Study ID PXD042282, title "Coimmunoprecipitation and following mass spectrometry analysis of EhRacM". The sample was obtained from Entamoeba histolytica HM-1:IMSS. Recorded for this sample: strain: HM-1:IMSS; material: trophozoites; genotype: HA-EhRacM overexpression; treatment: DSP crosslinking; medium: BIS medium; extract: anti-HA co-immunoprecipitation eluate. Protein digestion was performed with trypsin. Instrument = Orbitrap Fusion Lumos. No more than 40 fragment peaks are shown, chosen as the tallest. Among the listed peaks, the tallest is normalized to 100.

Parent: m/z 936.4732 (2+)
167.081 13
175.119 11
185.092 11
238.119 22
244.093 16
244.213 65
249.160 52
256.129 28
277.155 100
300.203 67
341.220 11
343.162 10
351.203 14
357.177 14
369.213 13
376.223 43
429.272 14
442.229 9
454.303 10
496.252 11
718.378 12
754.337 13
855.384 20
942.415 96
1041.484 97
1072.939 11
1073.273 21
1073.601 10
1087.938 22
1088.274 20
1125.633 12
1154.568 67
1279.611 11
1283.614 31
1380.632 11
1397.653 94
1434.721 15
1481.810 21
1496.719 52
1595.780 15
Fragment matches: b_2 at 277.16 | y_9 at 1041.48 | y_8 at 942.42 | y_12 at 1397.65 | y_10 at 1154.57 | y_13 at 1496.72 | a_2 at 249.16 | b_3 at 376.22 | y_11 at 1283.61 | y_7 at 855.38 | internal NE at 244.09 | y_14 at 1595.78 | internal NEI at 357.18 | y_6 at 754.34 | b_6 at 718.38 | y_4 at 496.25 | y_1 at 175.12 | y_12-NH3 at 1380.63 | internal VNE at 343.16 | internal VVNE at 442.23
Leading candidate: LYVVNEIVSTEESYAR
P(correct): 99%
Chemical formula: C83H130N20O29
Calculated mass: 1870.9313 Da
Error: +0.3 ppm
Bond coverage: 11 of 15
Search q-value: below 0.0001
From protein: Rho guanine nucleotide exchange factor, putative (EHI_021230, C4M038)
Location: 5-20
Observed mass: 1870.932 Da
Order not shown by the fragments: L1-Y2, S13-A15